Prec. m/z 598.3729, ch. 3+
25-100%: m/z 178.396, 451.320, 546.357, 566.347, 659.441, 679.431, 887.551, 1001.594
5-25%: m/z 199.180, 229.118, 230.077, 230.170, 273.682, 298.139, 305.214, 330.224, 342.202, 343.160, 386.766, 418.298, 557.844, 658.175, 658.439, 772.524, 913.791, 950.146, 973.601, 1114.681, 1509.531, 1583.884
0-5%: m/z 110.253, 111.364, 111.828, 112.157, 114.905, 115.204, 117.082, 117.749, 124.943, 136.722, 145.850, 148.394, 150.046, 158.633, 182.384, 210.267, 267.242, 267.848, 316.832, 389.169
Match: (tmtpro)-IQLIDNLLDK(tmtpro) 0.99
Mods: a TMTpro tag on the N-terminus and a TMTpro tag on K10
Elemental formula: C69[13C]14H143N15[15N]4O23
Precursor mass error: +0.7 ppm
Explained intensity: 65%
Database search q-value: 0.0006
Source protein: Phosphoglycerate kinase (PGK1, P00560)
Order taken from the database: none
Assignments: 451.320 [y1+]; 566.347 [y2+]; 679.431 [y3+]; 418.298 [b1+]; 546.357 [b2+]; 659.441 [b3+]; 772.524 [b4+]; 887.551 [b5+]; 1001.594 [b6+]; 1114.681 [b7+]; 973.601 [a6+]; 229.118 [int ID]; 230.077 [int DN]; 342.202 [int LID]; 343.160 [int IDN]; 305.214 [whole tag]

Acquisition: Organism: Saccharomyces cerevisiae. Cells harvested by centrifugation, rinsed with 20% TCA, digested, TMT-labelled and multiplexed; proteome and phosphopeptide-enriched fractions analysed on Orbitrap Fusion Lumos and Orbitrap Eclipse. Enzyme: trypsin. Fragment ions were generated by HCD.